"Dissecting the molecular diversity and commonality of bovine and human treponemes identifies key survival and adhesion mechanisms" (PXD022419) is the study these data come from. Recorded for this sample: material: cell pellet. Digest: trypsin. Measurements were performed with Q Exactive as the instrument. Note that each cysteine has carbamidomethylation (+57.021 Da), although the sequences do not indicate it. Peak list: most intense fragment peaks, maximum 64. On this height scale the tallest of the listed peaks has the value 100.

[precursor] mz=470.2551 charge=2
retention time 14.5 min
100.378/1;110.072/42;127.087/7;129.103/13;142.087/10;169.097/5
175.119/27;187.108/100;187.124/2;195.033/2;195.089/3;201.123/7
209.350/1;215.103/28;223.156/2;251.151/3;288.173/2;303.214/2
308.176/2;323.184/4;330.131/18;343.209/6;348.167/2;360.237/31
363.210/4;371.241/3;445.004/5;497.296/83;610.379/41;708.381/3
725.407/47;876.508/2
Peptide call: DVDLHGKR
Match confidence: confident
PTMs: none
Monoisotopic mass: 938.4934 Da
Precursor mass error: +2.4 ppm
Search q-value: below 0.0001
Protein: Phosphoglycerate kinase (pgk, A0AA87NM70)
Location: 7-14
Observed mass: 938.496 Da
Order not shown by the fragments: D1-V2
What each peak is: 175.119 = y1 +R; 303.214 = y2 +K; 360.237 = y3 +G; 497.296 = y4 +H; 610.379 = y5 +L; 725.407 = y6 +D; 363.210 = y6 2+; 215.103 = b2 +DV; 330.131 = b3 +D; 343.209 = y3-NH3; 708.381 = y6-NH3; 187.108 = a2; 195.089 = int(HG); 223.156 = int(LH-CO); 251.151 = int(LH); 323.184 = int(HGK); 110.072 = Imm-H